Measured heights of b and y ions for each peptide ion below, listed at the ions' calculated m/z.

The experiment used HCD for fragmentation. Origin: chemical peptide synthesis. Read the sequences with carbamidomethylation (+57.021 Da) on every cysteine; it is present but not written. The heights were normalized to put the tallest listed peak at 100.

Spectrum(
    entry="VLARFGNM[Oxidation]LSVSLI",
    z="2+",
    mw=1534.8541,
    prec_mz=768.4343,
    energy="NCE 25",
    peaks=[(132.102, 8.2, "y1"), (213.160, 20.2, "b2"), (245.186, 55.3, "y2"), (284.197, 4.4, "b3"), (332.218, 38.4, "y3"), (431.286, 10.6, "y4"), (440.298, 17.1, "b4"), (453.237, 41.4, "b8 2+"), (509.779, 56.2, "b9 2+"), (518.318, 7.3, "y5"), (553.295, 88.1, "b10 2+"), (587.366, 8.1, "b5"), (602.829, 25.8, "b11 2+"), (626.840, 1.7, "y11 2+"), (631.403, 2.0, "y6"), (646.345, 100.0, "b12 2+"), (702.887, 19.8, "b13 2+"), (758.431, 6.6, "b7"), (778.438, 1.6, "y7"), (905.466, 20.5, "b8"), (1018.550, 48.0, "b9"), (1096.571, 2.1, "y10"), (1105.582, 37.5, "b10"), (1204.651, 79.3, "b11"), (1252.672, 3.5, "y11"), (1291.683, 46.8, "b12"), (1323.709, 5.8, "y12"), (1404.767, 7.8, "b13")]
)

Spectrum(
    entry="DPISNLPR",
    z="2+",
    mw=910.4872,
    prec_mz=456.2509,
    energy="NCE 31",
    peaks=[(175.119, 3.8, "y1"), (213.087, 21.1, "b2"), (272.172, 12.4, "y2"), (326.171, 5.0, "b3"), (385.256, 7.1, "y3"), (398.737, 8.0, "y7 2+"), (413.203, 1.5, "b4"), (499.299, 16.1, "y4"), (586.331, 100.0, "y5"), (699.415, 37.5, "y6"), (796.468, 1.2, "y7")]
)

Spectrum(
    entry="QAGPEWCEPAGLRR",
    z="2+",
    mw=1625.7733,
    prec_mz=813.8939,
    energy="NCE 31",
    peaks=[(175.119, 100.0, "y1"), (200.103, 16.4, "b2"), (257.124, 5.7, "b3"), (483.220, 11.9, "b5"), (501.326, 7.4, "y4"), (572.788, 70.6, "y9 2+"), (669.299, 7.0, "b6"), (669.415, 81.3, "y6"), (685.835, 26.2, "y11 2+"), (714.346, 84.2, "y12 2+"), (726.838, 18.1, "b13 2+"), (749.865, 29.9, "y13 2+"), (829.330, 3.6, "b7"), (958.489, 7.8, "y8"), (1144.568, 13.6, "y9"), (1370.663, 3.4, "y11"), (1452.669, 15.1, "b13")]
)